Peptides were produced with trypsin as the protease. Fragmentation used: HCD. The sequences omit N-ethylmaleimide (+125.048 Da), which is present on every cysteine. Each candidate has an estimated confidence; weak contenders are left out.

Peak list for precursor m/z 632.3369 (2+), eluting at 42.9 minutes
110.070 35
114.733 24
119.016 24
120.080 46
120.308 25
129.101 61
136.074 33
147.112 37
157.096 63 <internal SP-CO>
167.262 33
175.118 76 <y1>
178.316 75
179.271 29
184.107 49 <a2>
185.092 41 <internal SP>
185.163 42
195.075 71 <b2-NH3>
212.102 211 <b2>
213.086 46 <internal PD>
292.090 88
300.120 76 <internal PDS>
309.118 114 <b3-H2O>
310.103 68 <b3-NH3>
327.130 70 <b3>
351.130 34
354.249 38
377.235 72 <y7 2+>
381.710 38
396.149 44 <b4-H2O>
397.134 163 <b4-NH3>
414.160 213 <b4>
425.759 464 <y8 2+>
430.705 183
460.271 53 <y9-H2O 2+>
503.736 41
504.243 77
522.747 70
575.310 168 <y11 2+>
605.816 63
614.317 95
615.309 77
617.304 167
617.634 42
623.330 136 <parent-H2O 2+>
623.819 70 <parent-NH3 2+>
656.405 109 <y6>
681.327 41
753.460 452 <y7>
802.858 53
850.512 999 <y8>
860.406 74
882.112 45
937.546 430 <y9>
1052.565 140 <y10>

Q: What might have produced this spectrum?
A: {"NPDSPPPLAVTR": "99%"}